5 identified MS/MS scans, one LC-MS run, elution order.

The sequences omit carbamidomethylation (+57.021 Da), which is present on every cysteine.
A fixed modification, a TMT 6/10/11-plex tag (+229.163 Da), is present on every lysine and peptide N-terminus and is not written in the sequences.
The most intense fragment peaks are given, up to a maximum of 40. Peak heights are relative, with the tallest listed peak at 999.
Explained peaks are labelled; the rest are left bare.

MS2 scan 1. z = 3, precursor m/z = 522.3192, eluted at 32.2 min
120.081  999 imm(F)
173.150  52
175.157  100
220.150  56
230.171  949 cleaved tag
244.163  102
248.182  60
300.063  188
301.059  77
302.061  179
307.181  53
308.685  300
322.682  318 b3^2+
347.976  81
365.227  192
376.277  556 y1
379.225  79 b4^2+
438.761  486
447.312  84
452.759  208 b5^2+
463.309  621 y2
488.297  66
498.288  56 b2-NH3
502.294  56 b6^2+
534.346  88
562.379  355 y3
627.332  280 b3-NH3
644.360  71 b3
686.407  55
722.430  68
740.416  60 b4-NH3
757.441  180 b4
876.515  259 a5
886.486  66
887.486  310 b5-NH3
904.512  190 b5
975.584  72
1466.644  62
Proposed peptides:
#1 REELFVVSK | 99%
Mods: only the fixed ones | Theoretical neutral mass: 1563.9390 Da | Intensity explained: 69% | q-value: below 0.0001 | Precursor neutral mass: 1563.936 Da

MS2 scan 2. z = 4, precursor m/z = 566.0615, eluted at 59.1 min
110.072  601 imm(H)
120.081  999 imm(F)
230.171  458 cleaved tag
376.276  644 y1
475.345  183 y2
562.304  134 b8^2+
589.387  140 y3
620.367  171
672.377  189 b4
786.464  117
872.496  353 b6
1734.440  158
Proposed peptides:
#1 EIEAISHNPSFAFNVK | 90%
Mods: only the fixed ones | Theoretical neutral mass: 2260.2258 Da | Intensity explained: 89% | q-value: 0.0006 | Precursor neutral mass: 2260.217 Da

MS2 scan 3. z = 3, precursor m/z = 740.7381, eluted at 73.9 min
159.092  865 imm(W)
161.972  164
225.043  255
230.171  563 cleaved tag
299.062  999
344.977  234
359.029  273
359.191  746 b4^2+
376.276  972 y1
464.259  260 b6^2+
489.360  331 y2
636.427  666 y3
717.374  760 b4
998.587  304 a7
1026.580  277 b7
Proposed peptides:
#1 RTDDIPVWDQEFLK | 90%
Mods: only the fixed ones | Theoretical neutral mass: 2219.1992 Da | Intensity explained: 75% | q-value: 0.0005 | Precursor neutral mass: 2219.192 Da

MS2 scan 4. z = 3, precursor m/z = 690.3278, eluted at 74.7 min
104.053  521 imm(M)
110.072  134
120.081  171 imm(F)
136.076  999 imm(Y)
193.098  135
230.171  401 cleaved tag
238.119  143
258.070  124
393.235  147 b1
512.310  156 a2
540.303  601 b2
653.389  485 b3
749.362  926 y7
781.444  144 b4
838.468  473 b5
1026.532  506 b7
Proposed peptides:
#1 YFIQGMGYMPSASMTR | 90%
Mods: only the fixed ones | Theoretical neutral mass: 2067.9783 Da | Intensity explained: 91% | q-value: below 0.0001 | Precursor neutral mass: 2067.962 Da

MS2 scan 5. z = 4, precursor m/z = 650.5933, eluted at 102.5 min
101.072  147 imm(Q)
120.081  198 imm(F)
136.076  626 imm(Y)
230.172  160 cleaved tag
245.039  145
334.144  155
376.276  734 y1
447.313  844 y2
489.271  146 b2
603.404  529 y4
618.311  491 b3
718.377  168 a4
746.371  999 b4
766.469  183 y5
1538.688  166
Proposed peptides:
#1 QMEQVSQFLNAAEQYGVAK | 90%
Mods: only the fixed ones | Theoretical neutral mass: 2598.3518 Da | Intensity explained: 92% | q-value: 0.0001 | Precursor neutral mass: 2598.344 Da

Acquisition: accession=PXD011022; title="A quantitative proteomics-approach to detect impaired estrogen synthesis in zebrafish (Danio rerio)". The sample was obtained from Danio rerio. The sample: material: testis; time: 21 days exposure. Enzyme used for proteolysis: trypsin. Instrument | Q Exactive.